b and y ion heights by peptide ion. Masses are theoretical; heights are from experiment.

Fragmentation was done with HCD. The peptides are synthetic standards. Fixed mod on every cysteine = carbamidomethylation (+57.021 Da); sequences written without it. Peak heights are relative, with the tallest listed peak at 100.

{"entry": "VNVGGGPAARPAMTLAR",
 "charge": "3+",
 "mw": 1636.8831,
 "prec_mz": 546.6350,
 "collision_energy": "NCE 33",
 "Mz": [175.119, 214.119, 296.168, 313.187, 488.770, 529.300, 577.827, 606.338, 634.848, 663.359, 712.893, 759.418, 769.915],
 "i": [9, 39, 1, 1, 1, 1, 11, 8, 32, 100, 60, 7, 20],
 "ann": ["y1", "b2", "y5(2+)", "b3", "b11(2+)", "y10(2+)", "y11(2+)", "y12(2+)", "y13(2+)", "y14(2+)", "y15(2+)", "y7", "y16(2+)"]}

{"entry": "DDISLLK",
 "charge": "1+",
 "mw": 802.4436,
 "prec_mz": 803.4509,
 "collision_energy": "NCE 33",
 "Mz": [147.113, 231.061, 260.197, 344.145, 373.281, 431.177, 460.313, 544.261, 573.397, 657.345, 688.424],
 "i": [30, 22, 67, 65, 33, 100, 50, 27, 34, 6, 7],
 "ann": ["y1", "b2", "y2", "b3", "y3", "b4", "y4", "b5", "y5", "b6", "y6"]}

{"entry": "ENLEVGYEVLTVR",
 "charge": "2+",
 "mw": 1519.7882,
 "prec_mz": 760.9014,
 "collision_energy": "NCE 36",
 "Mz": [175.119, 244.093, 274.187, 357.177, 375.235, 486.219, 488.319, 587.388, 716.430, 879.493, 936.515, 1035.583, 1164.626, 1277.710],
 "i": [18, 48, 6, 17, 10, 6, 10, 15, 16, 17, 100, 62, 32, 11],
 "ann": ["y1", "b2", "y2", "b3", "y3", "b4", "y4", "y5", "y6", "y7", "y8", "y9", "y10", "y11"]}

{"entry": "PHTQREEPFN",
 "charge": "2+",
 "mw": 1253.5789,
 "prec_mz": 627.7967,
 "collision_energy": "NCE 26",
 "Mz": [133.061, 235.119, 280.129, 336.167, 377.182, 439.709, 488.236, 561.770, 579.270, 749.369, 791.368, 878.411, 919.427, 1020.474, 1122.533, 1157.533],
 "i": [11, 92, 6, 4, 51, 11, 29, 63, 67, 7, 6, 67, 11, 100, 11, 5],
 "ann": ["y1", "b2", "y2", "b3", "y3", "b7(2+)", "b8(2+)", "b9(2+)", "y9(2+)", "b6", "y6", "b7", "y7", "y8", "b9", "y9"]}

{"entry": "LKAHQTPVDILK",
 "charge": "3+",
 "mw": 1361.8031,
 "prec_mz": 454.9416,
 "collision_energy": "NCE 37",
 "Mz": [147.113, 225.645, 242.186, 260.197, 289.674, 294.192, 313.223, 340.198, 342.718, 373.281, 388.724, 438.259, 450.282, 488.308, 495.772, 525.801, 552.314, 561.319, 578.341, 587.376, 625.367, 679.389, 684.429, 785.477, 875.510, 913.535, 990.537, 1050.594, 1103.621, 1121.631],
 "i": [100, 5, 21, 71, 13, 2, 3, 9, 22, 34, 6, 3, 22, 36, 14, 9, 2, 6, 7, 15, 3, 9, 43, 12, 1, 5, 14, 1, 2, 1],
 "ann": ["y1", "b4(2+)", "b2", "y2", "b5(2+)", "y5(2+)", "b3", "b6(2+)", "y6(2+)", "y3", "b7(2+)", "b8(2+)", "b4", "y4", "b9(2+)", "y9(2+)", "b10(2+)", "y10(2+)", "b5", "y5", "y11(2+)", "b6", "y6", "y7", "b8", "y8", "b9", "y9", "b10", "y10"]}

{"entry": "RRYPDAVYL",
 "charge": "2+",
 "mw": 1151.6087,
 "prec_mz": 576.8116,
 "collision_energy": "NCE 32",
 "Mz": [132.102, 287.166, 295.165, 313.210, 344.680, 380.198, 429.733, 465.271, 476.273, 511.264, 573.326, 677.350, 688.353, 759.390, 840.414, 858.458, 996.515, 1021.521],
 "i": [2, 1, 19, 2, 100, 18, 21, 1, 1, 19, 1, 1, 3, 2, 1, 4, 1, 1],
 "ann": ["y1", "b4(2+)", "y2", "b2", "b5(2+)", "b6(2+)", "b7(2+)", "y4", "b3", "b8(2+)", "b4", "y6", "b5", "b6", "y7", "b7", "y8", "b8"]}

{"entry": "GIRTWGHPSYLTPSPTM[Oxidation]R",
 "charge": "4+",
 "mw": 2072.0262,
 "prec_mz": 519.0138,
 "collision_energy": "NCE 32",
 "Mz": [171.113, 175.119, 212.105, 260.631, 322.154, 327.214, 352.673, 404.714, 423.202, 453.241, 496.757, 520.255, 578.288, 607.287, 614.341, 634.830, 634.981, 671.362, 685.354, 704.340, 777.397, 808.421],
 "i": [7, 16, 4, 31, 4, 3, 38, 20, 14, 3, 46, 100, 81, 24, 4, 85, 6, 20, 35, 42, 3, 62],
 "ann": ["b2", "y1", "y3(2+)", "y4(2+)", "y2", "b3", "y6(2+)", "b7(2+)", "y3", "b8(2+)", "b9(2+)", "y4", "b10(2+)", "y5", "b5", "b11(2+)", "y16(3+)", "b6", "b12(2+)", "y6", "b14(2+)", "b7"]}

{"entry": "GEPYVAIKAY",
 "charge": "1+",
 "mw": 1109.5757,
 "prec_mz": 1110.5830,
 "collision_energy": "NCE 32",
 "Mz": [187.071, 284.124, 381.213, 447.187, 494.297, 546.256, 565.334, 617.293, 664.403, 730.377, 924.519, 929.509],
 "i": [5, 15, 44, 20, 15, 42, 14, 100, 5, 29, 12, 38],
 "ann": ["b2", "b3", "y3", "b4", "y4", "b5", "y5", "b6", "y6", "b7", "y8", "b9"]}

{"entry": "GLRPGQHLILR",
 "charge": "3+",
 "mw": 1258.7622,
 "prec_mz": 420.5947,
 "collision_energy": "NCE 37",
 "Mz": [171.113, 175.119, 288.203, 326.219, 327.214, 401.287, 481.288, 514.371, 609.347],
 "i": [14, 100, 21, 10, 21, 50, 11, 45, 46],
 "ann": ["b2", "y1", "y2", "y5(2+)", "b3", "y3", "b5", "y4", "b6"]}

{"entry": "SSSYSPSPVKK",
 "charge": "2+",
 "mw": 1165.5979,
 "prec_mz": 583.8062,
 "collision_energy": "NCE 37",
 "Mz": [147.113, 175.071, 262.103, 275.208, 328.211, 371.727, 471.329, 558.361, 655.414, 696.284, 742.446, 905.509, 992.541],
 "i": [26, 24, 8, 24, 12, 9, 49, 14, 100, 7, 88, 27, 35],
 "ann": ["y1", "b2", "b3", "y2", "y6(2+)", "y7(2+)", "y4", "y5", "y6", "b7", "y7", "y8", "y9"]}